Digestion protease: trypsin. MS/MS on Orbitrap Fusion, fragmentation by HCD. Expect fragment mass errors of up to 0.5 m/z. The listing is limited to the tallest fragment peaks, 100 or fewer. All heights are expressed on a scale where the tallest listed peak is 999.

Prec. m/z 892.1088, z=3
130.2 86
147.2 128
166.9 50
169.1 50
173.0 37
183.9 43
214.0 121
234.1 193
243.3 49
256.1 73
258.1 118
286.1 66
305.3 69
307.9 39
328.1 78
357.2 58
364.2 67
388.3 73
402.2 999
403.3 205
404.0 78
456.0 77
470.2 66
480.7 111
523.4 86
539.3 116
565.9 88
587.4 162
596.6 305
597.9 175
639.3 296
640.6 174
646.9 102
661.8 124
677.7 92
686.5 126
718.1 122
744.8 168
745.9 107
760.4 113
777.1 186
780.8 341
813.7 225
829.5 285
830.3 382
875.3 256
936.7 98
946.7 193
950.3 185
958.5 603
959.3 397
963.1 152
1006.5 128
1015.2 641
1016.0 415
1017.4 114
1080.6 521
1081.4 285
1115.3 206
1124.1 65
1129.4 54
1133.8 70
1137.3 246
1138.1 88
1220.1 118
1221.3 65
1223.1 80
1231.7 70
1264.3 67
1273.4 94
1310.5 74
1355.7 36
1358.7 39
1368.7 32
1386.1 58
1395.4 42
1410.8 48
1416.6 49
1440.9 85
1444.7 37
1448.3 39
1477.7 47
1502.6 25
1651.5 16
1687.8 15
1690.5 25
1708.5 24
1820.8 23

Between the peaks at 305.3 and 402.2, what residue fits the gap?
Gap: 96.9 | Match: proline (P) | Residue mass: 97.1

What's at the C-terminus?
K = lysine.

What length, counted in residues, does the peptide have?
Number of residues: 26.

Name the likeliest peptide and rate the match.
GRPTPGFHHGEGSGNAVQEIMIPASK, very strong, 99%

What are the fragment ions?
y4 (402.2) | b20 2+ (1015.2) | b19 2+ (958.5) | b21 2+ (1080.6) | b17 2+ (830.3) | b16 2+ (780.8) | b18 3+ (596.6) | b19 3+ (639.3) | b22 2+ (1137.3) | y4 M+1 (403.3) | y2 (234.1) | b15 2+ (744.8) | b11 2+ (587.4) | y1 (147.2) | b2 (214.0) | y5 2+ (258.1) | y1-NH3 (130.2) | y3 (305.3) | b7 2+ (357.2) | y14 (1444.7) | y17 (1687.8)

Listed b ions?
b2, b7, b11, b15, b16, b17, b18, b19, b20, b21 and b22.